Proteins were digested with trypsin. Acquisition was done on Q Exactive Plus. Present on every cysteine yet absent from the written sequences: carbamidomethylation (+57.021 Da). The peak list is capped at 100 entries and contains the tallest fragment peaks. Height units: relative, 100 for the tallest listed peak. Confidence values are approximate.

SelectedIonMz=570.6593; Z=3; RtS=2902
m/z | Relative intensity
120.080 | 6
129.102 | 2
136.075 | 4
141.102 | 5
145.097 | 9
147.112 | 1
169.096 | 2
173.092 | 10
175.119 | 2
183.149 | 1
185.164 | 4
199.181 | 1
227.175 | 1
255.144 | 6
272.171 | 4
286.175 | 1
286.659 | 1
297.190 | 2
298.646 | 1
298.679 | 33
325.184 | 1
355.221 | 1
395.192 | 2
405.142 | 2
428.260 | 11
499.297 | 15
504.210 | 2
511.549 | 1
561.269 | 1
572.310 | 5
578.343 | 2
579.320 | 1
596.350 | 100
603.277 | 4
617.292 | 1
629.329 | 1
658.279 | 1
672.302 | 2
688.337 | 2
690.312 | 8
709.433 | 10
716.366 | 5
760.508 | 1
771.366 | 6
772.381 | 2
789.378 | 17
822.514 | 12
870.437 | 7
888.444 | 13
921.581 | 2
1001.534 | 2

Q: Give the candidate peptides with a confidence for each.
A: TALSGMEVVIIPAGVPR, probability 0.99

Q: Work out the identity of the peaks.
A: 141.102 int PA-CO | 145.097 a2 | 169.096 int PA | 173.092 b2 | 175.119 y1 | 199.181 int II-CO | 227.175 int II | 255.144 y2-NH3 | 272.171 y2 | 286.175 b3 | 298.679 y6++ | 325.184 int PAGV | 355.221 y7++ | 405.142 int SGME | 428.260 y4 | 499.297 y5 | 561.269 b6 | 579.320 y6-NH3 | 596.350 y6 | 672.302 b7-H2O | 690.312 b7 | 709.433 y7 | 771.366 b8-H2O | 789.378 b8 | 822.514 y8 | 870.437 b9-H2O | 888.444 b9 | 921.581 y9 | 1001.534 b10